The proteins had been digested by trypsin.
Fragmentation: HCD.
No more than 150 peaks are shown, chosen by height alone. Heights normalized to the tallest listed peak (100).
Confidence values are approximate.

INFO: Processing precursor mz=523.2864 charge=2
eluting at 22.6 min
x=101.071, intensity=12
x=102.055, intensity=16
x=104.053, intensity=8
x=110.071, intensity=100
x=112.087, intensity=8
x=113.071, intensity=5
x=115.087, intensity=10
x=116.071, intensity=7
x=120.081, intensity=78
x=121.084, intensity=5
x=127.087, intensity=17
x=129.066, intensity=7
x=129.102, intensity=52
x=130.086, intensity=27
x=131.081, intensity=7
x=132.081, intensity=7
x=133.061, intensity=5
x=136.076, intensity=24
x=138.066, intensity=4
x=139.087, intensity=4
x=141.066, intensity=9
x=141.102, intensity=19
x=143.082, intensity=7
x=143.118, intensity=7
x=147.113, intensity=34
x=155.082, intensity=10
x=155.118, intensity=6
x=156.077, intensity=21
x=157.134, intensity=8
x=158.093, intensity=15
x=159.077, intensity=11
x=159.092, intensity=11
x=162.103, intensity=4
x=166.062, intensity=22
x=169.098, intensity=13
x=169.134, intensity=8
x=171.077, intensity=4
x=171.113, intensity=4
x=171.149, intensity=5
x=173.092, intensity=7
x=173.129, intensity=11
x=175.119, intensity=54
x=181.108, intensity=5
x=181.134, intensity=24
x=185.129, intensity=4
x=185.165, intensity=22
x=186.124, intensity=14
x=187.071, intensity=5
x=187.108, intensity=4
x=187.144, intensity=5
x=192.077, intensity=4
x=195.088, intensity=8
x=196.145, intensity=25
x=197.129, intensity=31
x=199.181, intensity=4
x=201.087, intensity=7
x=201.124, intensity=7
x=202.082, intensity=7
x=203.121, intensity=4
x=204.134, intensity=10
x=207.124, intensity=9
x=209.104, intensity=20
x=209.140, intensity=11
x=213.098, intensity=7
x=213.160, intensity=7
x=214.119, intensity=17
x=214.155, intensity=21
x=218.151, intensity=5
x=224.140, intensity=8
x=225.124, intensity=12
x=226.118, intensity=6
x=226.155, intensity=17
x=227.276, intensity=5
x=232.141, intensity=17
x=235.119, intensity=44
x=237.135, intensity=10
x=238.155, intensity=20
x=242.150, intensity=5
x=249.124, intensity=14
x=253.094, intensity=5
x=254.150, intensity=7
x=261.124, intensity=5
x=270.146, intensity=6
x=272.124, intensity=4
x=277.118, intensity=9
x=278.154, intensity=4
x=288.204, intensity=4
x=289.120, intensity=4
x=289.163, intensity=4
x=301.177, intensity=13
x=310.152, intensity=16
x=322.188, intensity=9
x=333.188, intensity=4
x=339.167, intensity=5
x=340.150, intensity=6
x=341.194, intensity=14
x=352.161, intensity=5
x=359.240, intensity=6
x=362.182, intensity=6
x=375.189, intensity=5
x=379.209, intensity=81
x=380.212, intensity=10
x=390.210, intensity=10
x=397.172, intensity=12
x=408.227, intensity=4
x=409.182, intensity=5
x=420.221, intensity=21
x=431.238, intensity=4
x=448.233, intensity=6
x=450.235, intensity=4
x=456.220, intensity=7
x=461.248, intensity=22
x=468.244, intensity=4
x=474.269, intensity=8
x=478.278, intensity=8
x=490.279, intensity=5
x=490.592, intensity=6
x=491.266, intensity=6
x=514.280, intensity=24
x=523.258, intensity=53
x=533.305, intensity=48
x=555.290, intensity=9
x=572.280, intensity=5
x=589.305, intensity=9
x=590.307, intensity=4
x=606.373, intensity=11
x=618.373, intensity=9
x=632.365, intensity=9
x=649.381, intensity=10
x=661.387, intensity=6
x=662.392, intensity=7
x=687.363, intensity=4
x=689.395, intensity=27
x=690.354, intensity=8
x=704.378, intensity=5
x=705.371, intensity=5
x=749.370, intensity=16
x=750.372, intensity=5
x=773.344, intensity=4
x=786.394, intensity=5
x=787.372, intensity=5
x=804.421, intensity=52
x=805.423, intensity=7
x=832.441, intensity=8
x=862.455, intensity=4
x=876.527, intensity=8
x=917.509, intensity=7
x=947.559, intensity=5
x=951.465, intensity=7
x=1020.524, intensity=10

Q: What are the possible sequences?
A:
  QLDGVLSSAR - 0.99

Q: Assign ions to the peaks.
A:
  175.119 y_1
  333.188 y_3
  420.221 y_4
  533.305 y_5
  689.395 y_7
  804.421 y_8
  917.509 y_9
  242.150 b_2
  158.093 y_1-NH3
  224.140 b_2-H2O
  225.124 b_2-NH3
  339.167 b_3-H2O
  340.150 b_3-NH3
  397.172 b_4-NH3
  101.071 a_1
  214.155 a_2
  514.280 precursor-H2O^2
  272.124 DGV internal
  112.087 immonium R-NH3
  805.423 y_8 iso1

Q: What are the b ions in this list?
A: b2.

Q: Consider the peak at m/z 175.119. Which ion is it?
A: For m/z 175.119, the assignment is y_1: the last residue (R), charge 1+.